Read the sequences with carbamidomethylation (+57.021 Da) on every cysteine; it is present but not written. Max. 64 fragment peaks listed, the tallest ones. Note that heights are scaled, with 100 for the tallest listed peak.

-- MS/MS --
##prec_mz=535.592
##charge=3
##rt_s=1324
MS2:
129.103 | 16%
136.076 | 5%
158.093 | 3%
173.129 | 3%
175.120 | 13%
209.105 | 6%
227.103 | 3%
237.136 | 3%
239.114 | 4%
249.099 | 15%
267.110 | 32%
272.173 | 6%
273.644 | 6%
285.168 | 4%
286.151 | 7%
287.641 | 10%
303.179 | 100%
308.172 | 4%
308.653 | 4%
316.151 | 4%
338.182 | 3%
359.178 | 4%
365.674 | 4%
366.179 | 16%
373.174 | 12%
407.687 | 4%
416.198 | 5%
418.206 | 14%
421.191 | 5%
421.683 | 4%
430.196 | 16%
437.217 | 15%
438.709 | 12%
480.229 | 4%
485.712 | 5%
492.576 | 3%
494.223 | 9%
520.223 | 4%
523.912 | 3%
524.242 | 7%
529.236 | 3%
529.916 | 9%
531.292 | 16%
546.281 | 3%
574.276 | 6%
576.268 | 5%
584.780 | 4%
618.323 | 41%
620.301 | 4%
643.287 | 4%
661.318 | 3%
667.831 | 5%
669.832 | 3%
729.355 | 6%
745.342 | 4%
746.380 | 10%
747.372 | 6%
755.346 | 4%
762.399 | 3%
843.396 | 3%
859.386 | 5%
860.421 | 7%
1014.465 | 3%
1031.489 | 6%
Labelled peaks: y1 +R = 175.120, y2 +Q = 303.179, y3 +D = 418.206, y4 +L = 531.292, y5 +S = 618.323, y6 +Q = 746.380, y7 +N = 860.421, y9 +GN = 1031.489, y10++ +H = 584.780, y11++ +A = 620.301, y12++ +V = 669.832, y13+++ +H = 492.576, b2 +[+42.0106]-SH = 267.110, b3 +V = 366.179, b4 +A = 437.217, b5 +H = 574.276, b5++ = 287.641, b6++ +G = 316.151, b7 +N = 745.342, b7++ = 373.174, b8 +N = 859.386, b8++ = 430.196, b9++ +Q = 494.223, y1-NH3 = 158.093, y2-H2O = 285.168, y2-NH3 = 286.151, y6-NH3 = 729.355, y7-NH3 = 843.396, y9-NH3 = 1014.465, y10-NH3++ = 576.268, y12-NH3++ = 661.318, b2-H2O = 249.099, b8-H2O++ = 421.191, b8-NH3++ = 421.683, b9-NH3++ = 485.712, b12-NH3++ = 643.287, a2 = 239.114, a3 = 338.182, a5 = 546.281, precursor-NH3+++ = 529.916, int(AH) = 209.105, int(HV) = 237.136, int(HVA) = 308.172
Proposed sequence: [+42.0106]-SHVAHGNNQSLDQR
Reliability: almost certain
Chemical formula: C64H101N25O24; Theoretical neutral mass: 1603.7451 Da; Share of listed intensity explained: 80%; Backbone bonds with an ion: 13 of 13; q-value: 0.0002; From protein: RNA helicase (NEMVEDRAFT_v1g235676, A7SM49); Observed mass: 1603.754 Da

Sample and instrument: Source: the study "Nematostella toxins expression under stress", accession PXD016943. The sample was sourced from Nematostella vectensis. Experimental condition: material: whole polyps (3 females pooled); strain: North Carolina population; treatment: control (20 °C, normal conditions). The peptides come from proteins digested with trypsin. Mass spectrometer Q Exactive, fragmentation HCD.